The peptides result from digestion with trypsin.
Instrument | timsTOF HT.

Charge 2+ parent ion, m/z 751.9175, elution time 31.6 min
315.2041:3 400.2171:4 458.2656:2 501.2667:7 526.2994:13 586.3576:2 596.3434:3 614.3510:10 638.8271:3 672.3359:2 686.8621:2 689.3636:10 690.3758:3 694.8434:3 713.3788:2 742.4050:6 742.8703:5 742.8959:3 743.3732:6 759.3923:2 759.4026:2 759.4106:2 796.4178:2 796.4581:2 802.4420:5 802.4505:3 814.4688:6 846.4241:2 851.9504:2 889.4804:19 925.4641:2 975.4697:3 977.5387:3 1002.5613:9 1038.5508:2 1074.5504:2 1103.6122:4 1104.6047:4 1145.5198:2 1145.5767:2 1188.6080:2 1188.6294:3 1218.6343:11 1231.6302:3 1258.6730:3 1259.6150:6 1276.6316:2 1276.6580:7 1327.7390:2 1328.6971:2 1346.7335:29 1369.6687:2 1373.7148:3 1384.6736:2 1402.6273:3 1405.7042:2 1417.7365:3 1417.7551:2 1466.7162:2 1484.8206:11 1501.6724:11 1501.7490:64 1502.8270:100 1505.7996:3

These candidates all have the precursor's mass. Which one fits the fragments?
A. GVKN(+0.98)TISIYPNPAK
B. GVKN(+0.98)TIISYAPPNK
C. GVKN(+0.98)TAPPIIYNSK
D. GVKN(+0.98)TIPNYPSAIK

A: GVKN(+0.98)TISIYPNPAK.

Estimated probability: 99%
Labelled peaks:
- 315.2041: y3
- 526.2994: y5
- 689.3636: y6
- 802.4420: y7
- 889.4804: y8
- 1002.5613: y9
- 1103.6122: y10
- 1218.6343: y11
- 1346.7335: y12
- 400.2171: b4
- 501.2667: b5
- 614.3510: b6
- 814.4688: b8
- 977.5387: b9
- 1188.6294: b11
- 672.3359: y6-NH3
- 596.3434: b6-H2O
- 796.4581: b8-H2O
- 586.3576: a6
- 1502.8270: parent